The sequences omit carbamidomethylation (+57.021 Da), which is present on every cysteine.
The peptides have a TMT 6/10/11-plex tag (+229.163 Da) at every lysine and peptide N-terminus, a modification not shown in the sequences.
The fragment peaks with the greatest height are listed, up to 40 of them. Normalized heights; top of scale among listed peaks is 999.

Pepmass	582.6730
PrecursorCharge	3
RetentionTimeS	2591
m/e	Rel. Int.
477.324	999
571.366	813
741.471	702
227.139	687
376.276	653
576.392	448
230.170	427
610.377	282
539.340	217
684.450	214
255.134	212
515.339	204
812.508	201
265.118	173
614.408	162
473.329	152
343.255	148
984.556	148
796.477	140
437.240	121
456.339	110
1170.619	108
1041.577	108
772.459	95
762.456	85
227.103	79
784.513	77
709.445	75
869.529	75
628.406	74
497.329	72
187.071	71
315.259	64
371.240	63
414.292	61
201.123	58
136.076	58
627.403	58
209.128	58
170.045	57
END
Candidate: LLDLGAGDGEVTK - 99%
Mods: only the fixed ones | Molecular formula: C71[13C]8H134N16[15N]2O25 | Precursor mass error: -0.3 ppm | Explained intensity: 64% | Bond coverage: 12 of 12 | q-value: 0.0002 | Precursor neutral mass: 1744.997 Da | Order not shown by the fragments: none
Peak labels: 187.071 (int. GE), 201.123 (int. VT), 230.170 (cleaved tag), 315.259 (a1), 343.255 (b1), 376.276 (y1), 456.339 (b2), 477.324 (y2), 571.366 (b3), 576.392 (y3), 684.450 (b4), 741.471 (b5), 762.456 (y5), 784.513 (a6), 812.508 (b6), 869.529 (b7), 984.556 (b8), 1041.577 (b9), 1170.619 (b10)

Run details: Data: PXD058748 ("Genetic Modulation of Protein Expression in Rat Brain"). The biological material was derived from Rattus norvegicus. Sample details: material: whole brain. The digestion used trypsin. The instrument in this experiment was Orbitrap Fusion; ions were fragmented by HCD.